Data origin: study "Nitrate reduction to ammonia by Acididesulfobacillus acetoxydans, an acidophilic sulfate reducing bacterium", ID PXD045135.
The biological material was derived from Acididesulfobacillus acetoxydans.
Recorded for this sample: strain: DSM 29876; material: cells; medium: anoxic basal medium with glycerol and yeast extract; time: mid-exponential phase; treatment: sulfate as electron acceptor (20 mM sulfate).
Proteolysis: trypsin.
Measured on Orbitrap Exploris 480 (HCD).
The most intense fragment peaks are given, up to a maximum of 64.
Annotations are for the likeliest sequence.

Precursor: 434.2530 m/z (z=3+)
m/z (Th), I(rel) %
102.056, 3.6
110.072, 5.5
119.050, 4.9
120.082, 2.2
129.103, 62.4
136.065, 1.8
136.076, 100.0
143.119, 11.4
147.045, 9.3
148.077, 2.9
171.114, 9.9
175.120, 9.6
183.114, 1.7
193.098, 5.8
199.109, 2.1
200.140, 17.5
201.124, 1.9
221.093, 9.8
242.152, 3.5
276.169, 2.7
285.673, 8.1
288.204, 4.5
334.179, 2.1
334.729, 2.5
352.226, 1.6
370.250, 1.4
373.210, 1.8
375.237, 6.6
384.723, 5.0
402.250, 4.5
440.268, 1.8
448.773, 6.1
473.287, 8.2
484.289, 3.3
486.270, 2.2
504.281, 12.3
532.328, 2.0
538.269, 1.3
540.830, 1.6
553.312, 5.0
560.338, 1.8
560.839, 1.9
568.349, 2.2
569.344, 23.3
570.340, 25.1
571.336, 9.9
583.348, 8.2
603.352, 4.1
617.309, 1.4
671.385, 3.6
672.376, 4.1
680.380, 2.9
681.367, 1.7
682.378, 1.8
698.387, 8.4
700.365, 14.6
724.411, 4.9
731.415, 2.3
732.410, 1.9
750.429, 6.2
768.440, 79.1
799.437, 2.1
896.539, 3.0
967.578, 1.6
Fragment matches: 136.076: immonium Y, 768.440: y7, 570.340: y5, 569.344: y11²⁺, 200.140: int. AK, 143.119: int. GL-CO, 171.114: int. GL, 221.093: b2, 175.120: y1, 473.287: y4, 285.673: y5²⁺, 750.429: y7-H2O, 448.773: y8²⁺, 193.098: a2, 553.312: y5-NH3, 384.723: y7²⁺, 288.204: y2, 402.250: y3, 671.385: y6, 242.152: int. GLA, 484.289: y9²⁺, 896.539: y8, 731.415: b7, 334.179: b3, 199.109: int. PT, 532.328: y10-NH3²⁺, 560.839: y11-NH3²⁺, 560.338: y11-H2O²⁺, 967.578: y9, 540.830: y10²⁺, 370.250: int. GLAK
Peptide: YGLAKPTPANLR
Confidence: near certain, 99%
Calculated mass: 1299.7299 Da | Precursor mass error: +5.6 ppm | Explained intensity: 65% | Cleavages seen: 11 of 11 | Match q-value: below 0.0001 | Protein match: Adenylyl-sulfate reductase (DEACI_0465, A0A8S0XAH9) | Residues: 289-300 | Precursor neutral mass: 1299.737 Da | Stretches of unproven order: none
Another precursor seems to contribute: VRDLSEVEVTR (3+, m/z 434.91): 276.169: y2, 375.237: y3, 504.281: y4, 603.352: y5, 700.365: b6, 799.437: b7